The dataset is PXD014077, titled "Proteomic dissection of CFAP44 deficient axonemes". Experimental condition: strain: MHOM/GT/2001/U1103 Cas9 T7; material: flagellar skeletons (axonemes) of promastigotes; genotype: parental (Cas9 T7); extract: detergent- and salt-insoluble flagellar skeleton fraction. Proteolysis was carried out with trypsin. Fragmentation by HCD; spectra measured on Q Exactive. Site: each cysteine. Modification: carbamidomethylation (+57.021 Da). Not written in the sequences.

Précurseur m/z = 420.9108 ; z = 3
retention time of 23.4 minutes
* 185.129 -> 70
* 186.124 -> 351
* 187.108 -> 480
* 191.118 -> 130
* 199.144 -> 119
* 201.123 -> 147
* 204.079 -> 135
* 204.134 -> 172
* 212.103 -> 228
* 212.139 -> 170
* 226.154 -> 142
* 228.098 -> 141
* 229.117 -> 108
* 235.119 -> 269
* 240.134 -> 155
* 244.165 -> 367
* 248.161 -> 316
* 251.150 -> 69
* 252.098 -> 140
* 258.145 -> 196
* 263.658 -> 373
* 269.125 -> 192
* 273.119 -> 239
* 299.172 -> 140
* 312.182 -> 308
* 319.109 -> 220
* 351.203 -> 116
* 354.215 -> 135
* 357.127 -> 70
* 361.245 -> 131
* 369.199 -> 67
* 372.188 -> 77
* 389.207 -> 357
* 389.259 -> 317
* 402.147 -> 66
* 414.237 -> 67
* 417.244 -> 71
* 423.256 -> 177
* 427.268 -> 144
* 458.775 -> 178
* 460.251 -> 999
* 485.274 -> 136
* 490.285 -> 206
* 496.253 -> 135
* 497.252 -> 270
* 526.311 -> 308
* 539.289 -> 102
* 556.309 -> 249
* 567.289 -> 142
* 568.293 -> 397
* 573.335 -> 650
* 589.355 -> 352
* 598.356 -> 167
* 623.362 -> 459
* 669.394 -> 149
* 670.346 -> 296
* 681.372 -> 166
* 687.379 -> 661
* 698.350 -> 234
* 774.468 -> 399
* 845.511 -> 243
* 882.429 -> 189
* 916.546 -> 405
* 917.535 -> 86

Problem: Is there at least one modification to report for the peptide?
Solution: No modification to report.

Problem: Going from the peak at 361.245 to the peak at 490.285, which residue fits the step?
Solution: Observed difference: 129.040. Matching residue: glutamate (E). Residue mass: 129.043.

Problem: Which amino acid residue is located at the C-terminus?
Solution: Lysine, written K.

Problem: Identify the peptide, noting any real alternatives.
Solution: {"SASVAAGKVEITK": 0.99}

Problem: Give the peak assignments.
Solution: 916.546 y9, 774.468 y7, 589.355 y5, 248.161 y2, 845.511 y8, 490.285 y4, 458.775 y9²⁺, 423.256 y8²⁺, 228.098 b3-H2O, 361.245 y3

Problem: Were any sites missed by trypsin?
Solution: 1 (after K8).

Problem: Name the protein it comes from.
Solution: Mitochondrial processing peptidase alpha subunit,putative (LMXM_13_0870, E9APB1), residues 52 to 64.

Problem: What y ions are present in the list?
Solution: y2, y3, y4, y5, y7, y8 and y9.

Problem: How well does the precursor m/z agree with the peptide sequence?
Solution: The theoretical m/z is 420.9101, which gives an error of +1.6 ppm.